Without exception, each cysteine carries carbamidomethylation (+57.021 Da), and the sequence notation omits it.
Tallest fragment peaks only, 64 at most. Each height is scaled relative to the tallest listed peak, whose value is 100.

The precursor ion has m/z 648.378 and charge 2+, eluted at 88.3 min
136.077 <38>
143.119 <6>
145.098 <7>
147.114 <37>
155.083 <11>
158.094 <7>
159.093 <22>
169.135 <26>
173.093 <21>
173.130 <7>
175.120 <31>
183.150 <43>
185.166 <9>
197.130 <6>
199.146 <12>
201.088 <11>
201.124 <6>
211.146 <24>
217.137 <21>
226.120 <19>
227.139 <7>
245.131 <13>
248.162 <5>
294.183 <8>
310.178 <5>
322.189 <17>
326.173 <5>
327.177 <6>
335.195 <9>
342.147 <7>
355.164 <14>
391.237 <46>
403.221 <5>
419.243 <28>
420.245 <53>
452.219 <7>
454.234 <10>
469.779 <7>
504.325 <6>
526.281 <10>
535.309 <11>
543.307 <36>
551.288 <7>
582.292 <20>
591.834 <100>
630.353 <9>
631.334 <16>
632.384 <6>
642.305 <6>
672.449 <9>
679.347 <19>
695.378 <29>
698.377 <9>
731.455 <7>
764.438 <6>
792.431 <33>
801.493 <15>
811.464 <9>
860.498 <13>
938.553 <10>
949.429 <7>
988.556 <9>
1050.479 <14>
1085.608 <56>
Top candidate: IPPQEVQIPFK, 99%
Mods: none
Molecular formula: C62H98N14O16
Share of listed intensity explained: 49%
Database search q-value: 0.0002
Protein's organism: Bombyx mori
Observed mass: 1294.741 Da
Order not shown by the fragments: none
Peak identities: y10++ at 591.834; y9 at 1085.608; y3 at 391.237; a2 at 183.150; y1 at 147.114; y9++ at 543.307; b7 at 792.431; internal PQEVQI at 695.378; b2 at 211.146; internal PQEVQ at 582.292; internal PPQEVQ at 679.347; internal PQE at 355.164; y7 at 860.498; internal PQEV at 454.234; y8 at 988.556; y2 at 294.183; y6 at 731.455; internal PPQE at 452.219; internal PPQEV at 551.288; a7 at 764.438; y5 at 632.384; y4 at 504.325

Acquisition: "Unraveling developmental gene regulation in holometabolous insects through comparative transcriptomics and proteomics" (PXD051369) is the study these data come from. Taxon: Bombyx mori. The sample: material: whole animal; time: egg, freshly laid (white); stage: egg. The protease here was trypsin. MS/MS on Orbitrap Exploris 480, fragmentation by HCD.